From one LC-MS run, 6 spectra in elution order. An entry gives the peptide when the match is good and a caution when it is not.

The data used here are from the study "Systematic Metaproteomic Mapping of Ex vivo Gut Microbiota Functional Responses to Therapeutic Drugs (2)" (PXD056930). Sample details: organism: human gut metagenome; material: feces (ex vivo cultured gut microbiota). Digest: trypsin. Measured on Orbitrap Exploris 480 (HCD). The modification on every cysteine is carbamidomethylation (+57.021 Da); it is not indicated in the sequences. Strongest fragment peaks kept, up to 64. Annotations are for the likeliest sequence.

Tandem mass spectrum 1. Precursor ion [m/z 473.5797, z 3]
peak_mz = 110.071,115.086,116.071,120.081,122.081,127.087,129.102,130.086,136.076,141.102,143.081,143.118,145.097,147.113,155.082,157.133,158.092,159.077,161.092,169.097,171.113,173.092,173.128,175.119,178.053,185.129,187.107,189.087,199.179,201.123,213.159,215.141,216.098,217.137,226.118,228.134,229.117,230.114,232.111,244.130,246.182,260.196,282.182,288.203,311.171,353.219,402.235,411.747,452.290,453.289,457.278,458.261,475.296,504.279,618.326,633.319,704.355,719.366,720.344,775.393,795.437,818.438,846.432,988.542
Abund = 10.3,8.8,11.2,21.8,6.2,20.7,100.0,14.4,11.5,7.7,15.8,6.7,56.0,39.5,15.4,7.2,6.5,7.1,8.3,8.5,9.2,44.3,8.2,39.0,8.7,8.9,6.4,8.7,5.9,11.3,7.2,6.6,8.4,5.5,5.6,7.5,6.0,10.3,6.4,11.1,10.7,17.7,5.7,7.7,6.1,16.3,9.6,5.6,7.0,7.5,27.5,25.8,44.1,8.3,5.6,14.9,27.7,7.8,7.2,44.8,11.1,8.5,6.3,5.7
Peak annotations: 129.10 = y1-H2O+, 147.11 = y1+, 704.36 = y6+, 457.28 = y4-H2O+, 458.26 = y4-NH3+, 260.20 = y2+, 130.09 = y1-NH3+, 244.13 = b4++, 230.11 = b2+
Shortlist:
1. QTKEVEDNSQLK (prob. 85%)
Monoisotopic mass: 1417.7049 Da; Error: +8.7 ppm

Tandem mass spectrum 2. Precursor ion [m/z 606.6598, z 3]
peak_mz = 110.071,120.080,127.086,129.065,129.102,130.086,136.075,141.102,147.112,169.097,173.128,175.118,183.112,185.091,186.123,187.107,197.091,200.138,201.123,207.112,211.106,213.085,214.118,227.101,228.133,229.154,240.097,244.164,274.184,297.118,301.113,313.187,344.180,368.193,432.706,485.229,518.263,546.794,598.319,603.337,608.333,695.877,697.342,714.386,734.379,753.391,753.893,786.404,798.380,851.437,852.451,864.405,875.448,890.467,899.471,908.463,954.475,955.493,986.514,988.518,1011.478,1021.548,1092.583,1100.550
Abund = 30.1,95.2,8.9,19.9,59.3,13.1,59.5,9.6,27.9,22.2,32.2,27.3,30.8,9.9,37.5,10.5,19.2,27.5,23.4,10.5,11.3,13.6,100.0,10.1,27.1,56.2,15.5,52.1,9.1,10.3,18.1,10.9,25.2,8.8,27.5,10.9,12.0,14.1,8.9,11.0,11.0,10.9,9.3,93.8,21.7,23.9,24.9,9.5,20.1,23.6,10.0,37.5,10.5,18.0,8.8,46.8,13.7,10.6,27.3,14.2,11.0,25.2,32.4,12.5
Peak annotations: 214.12 = b2+, 714.39 = y8+, 908.46 = y10+, 186.12 = a2+, 1092.58 = y12+, 110.07 = imm(H), 175.12 = y1+, 228.13 = internal-VGA, 1021.55 = y11+, 753.89 = y17++ 13C, 753.39 = y17++, 851.44 = y9+, 197.09 = b2-NH3+, 301.11 = internal-N[+0.9840]GGA, 546.79 = y12++, 518.26 = y6+, 603.34 = y13++, 695.88 = y16++, 313.19 = b3+, 485.23 = b5+
Shortlist:
1. VNVN[+0.9840]GGAIALGHPVGASGAR (prob. 99%)
Monoisotopic mass: 1816.9544 Da; Error: +1.7 ppm; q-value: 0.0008

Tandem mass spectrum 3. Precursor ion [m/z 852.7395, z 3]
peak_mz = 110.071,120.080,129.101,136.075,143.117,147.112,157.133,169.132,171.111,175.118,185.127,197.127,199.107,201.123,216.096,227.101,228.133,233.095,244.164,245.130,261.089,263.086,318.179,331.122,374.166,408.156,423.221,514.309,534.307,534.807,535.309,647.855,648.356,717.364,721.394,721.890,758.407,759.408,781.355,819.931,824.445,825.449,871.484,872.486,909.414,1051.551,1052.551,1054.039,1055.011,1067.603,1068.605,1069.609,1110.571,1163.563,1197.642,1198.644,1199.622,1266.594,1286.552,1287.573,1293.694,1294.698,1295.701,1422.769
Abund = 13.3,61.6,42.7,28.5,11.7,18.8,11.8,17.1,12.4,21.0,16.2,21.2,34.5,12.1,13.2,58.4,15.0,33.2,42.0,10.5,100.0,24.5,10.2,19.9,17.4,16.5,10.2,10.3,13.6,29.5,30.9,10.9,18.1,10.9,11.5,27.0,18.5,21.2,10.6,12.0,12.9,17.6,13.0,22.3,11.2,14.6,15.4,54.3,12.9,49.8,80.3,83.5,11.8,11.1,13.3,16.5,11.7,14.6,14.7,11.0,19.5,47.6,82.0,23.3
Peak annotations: no assignments
Shortlist: unassigned

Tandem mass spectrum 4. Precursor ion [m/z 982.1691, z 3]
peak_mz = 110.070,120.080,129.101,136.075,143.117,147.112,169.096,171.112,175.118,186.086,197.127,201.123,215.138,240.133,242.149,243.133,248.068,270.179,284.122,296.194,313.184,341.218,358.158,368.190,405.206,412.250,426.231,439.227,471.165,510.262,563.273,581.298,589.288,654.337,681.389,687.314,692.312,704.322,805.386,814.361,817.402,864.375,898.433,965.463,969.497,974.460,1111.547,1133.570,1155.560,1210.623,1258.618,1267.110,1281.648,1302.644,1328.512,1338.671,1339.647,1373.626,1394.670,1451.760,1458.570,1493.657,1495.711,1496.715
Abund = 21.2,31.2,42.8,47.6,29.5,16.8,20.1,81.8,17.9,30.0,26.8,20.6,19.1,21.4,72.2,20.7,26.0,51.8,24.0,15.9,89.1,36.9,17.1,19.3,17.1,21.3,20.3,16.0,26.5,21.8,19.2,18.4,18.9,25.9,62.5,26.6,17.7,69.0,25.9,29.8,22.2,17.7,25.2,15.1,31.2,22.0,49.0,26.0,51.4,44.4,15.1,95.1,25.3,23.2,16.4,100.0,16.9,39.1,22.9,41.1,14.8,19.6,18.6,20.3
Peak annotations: 1267.11 = y26++, 313.18 = internal-AVAA, 171.11 = b2+, 242.15 = internal-AVA, 270.18 = b3+, 129.10 = y1-H2O+, 341.22 = b4+, 120.08 = imm(F), 143.12 = a2+, 805.39 = y8+, 1302.64 = y27++, 1394.67 = y13+, 240.13 = internal-AAP, 412.25 = b5+, 1496.72 = y14+ 13C, 368.19 = internal-PAAGA, 563.27 = y6+, 1495.71 = y14+, 692.31 = y7+, 405.21 = y4+, 147.11 = y1+, 439.23 = internal-PAAGAA, 1258.62 = y26-NH3++
Shortlist:
1. VAVAAPAAGAAAAAEEKTEFDVVLESAGSNK (prob. 90%)
Monoisotopic mass: 2943.4825 Da; Error: +1.0 ppm; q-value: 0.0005

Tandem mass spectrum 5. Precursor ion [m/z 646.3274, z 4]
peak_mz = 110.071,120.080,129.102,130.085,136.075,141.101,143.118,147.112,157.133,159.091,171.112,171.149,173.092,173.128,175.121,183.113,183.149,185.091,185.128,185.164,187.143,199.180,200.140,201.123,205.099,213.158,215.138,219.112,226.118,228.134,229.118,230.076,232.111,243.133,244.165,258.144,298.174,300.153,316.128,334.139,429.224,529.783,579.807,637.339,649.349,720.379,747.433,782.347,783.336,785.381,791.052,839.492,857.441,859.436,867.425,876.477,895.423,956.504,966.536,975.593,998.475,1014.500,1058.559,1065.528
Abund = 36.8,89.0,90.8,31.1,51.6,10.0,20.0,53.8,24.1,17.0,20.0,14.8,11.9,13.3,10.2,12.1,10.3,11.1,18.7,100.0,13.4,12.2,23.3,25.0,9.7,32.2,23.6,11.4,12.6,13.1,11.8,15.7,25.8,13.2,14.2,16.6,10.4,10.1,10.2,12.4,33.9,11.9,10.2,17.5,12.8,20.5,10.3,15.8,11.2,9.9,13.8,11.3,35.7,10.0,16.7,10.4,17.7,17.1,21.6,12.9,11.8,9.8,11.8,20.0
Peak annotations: 185.16 = a2+, 129.10 = y1-H2O+, 120.08 = imm(F), 147.11 = y1+, 110.07 = imm(H), 857.44 = y8+, 429.22 = y8++, 213.16 = b2+, 130.09 = y1-NH3+, 720.38 = y7+, 895.42 = b8+, 956.50 = y9+, 867.43 = a8+, 258.14 = y2-NH3+, 782.35 = b7+, 649.35 = y6+, 334.14 = internal-MTT, 316.13 = internal-MTT-H2O, 579.81 = y11++, 300.15 = internal-EGL
Shortlist:
1. VINDNFGIVEGLMTTVHATTATQK with a sodium ion in place of a proton (+21.982 Da); the site is not settled (prob. 40%)

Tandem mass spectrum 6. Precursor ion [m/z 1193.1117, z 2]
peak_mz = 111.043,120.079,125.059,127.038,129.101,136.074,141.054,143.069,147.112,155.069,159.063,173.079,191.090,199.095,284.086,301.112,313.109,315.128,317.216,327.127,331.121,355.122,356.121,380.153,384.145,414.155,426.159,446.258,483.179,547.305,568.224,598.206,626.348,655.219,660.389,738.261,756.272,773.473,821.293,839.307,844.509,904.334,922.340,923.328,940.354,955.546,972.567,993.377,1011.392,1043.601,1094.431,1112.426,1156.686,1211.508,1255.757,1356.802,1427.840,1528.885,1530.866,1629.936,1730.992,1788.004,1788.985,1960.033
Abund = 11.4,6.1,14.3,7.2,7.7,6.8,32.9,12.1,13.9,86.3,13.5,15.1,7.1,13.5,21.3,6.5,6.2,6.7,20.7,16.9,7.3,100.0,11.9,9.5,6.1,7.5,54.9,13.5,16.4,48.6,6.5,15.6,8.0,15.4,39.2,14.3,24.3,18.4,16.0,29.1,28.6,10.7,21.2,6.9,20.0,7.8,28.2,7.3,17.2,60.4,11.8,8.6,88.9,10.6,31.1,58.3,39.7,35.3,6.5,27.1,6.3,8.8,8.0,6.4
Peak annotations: 355.12 = b4+, 1156.69 = y11+, 1043.60 = y10+, 1356.80 = y13+, 426.16 = b5+, 547.31 = y5+, 1427.84 = y14+, 660.39 = y6+, 1528.89 = y15+, 1255.76 = y12+, 839.31 = b10-H2O+, 844.51 = y8+, 972.57 = y9+, 1629.94 = y16+, 756.27 = b9+, 284.09 = b3+, 317.22 = y3+, 940.35 = b11-H2O+, 773.47 = y7+, 1011.39 = b12-H2O+, 327.13 = a4+, 483.18 = b6+, 598.21 = b7+, 738.26 = b9-H2O+, 147.11 = y1+, 446.26 = y4+, 1211.51 = b14-H2O+, 1788.00 = y18+, 955.55 = y9-NH3+, 129.10 = y1-H2O+, 331.12 = internal-GDGT, 315.13 = internal-DAAG, 301.11 = internal-AGDG, 1960.03 = y20+, 1730.99 = y17+
Shortlist:
1. AN[-17.0265]DAAGDGTTTATVLAQAIITEGLK (prob. 70%)